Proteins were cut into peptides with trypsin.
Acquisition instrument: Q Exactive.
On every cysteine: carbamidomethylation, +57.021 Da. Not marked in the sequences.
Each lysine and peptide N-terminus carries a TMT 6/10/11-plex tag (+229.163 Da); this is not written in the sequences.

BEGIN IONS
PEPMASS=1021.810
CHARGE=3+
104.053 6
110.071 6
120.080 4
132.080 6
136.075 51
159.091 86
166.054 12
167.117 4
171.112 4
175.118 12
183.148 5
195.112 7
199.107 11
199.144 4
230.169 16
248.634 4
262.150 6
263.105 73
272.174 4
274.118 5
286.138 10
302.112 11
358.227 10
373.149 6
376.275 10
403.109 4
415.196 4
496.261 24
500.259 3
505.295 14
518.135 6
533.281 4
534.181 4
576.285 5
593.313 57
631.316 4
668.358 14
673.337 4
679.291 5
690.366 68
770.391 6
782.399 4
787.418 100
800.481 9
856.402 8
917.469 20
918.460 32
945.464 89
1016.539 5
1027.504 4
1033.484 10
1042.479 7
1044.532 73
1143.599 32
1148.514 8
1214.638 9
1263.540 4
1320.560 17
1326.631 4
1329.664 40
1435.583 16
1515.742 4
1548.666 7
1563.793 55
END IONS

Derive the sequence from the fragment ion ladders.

With m/z 1021.810 and charge 3+, the precursor has a neutral mass of 3062.408 Da.

Reading from the C-terminal end, the y series starts at water plus a proton (19.018):
y1 175.118: +156.100 = R
y2 262.150: +87.032 = S
y4 496.261: +234.111 = possibly A + Y, or F + S, or H + P (order not shown)
y5 593.313: +97.052 = P
y6 690.366: +97.053 = P
y7 787.418: +97.052 = P
y8 918.460: +131.042 = M
y9 1033.484: +115.024 = D
y10 1148.514: +115.030 = D
y11 1263.540: +115.026 = D
y12 1320.560: +57.020 = G
y13 1435.583: +115.023 = D
y14 1548.666: +113.083 = L/I
Gap between the last y ion and the whole peptide (MH+): 1514.75 = residues left unassigned

Here is the b series, read from the N-terminus and starting from a proton (1.007):
b1 358.227: +357.220 = Q with the terminal +229.16
b2 505.295: +147.068 = F
b3 668.358: +163.063 = Y
b4 782.399: +114.041 = N
b5 945.464: +163.065 = Y
b6 1044.532: +99.068 = V
b7 1143.599: +99.067 = V
b8 1214.638: +71.039 = A
b9 1329.664: +115.026 = D
b10 1515.742: +186.078 = W

These steps get as far as QFYNYVVADWLDGDDDMPPP(234.111 Da)SR, leaving the gaps open. Mass does not tell L from I, so L stands for either.

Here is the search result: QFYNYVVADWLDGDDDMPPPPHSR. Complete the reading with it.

234.111: PH, 234.112 by calculation
The whole peptide comes to 3062.407 Da, against 3062.408 measured.

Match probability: 0.99
Interpreted peaks:
787.418  y7
945.464  b5
159.091  immonium W
1044.532  b6
690.366  y6
593.313  y5
136.075  immonium Y
1329.664  b9
1143.599  b7
918.460  y8
496.261  y4
917.469  a5
1320.560  y12
230.169  whole tag
1435.583  y13
505.295  b2
668.358  b3
175.118  y1
302.112  internal-DW
286.138  internal-VAD
358.227  b1
1033.484  y9
1214.638  b8
1148.514  y10
1548.666  y14
195.112  internal-PP
262.150  y2
104.053  immonium M
373.149  internal-ADW
770.391  y7-NH3
110.071  immonium H
576.285  y5-NH3
274.118  internal-DW-CO
1016.539  a6
782.399  b4
415.196  internal-DWL
1263.540  y11
1515.742  b10
120.080  immonium F
1027.504  b6-NH3
248.634  y4++
403.109  internal-DGDD
171.112  internal-VA
199.144  internal-VV
673.337  y6-NH3
167.117  internal-PP-CO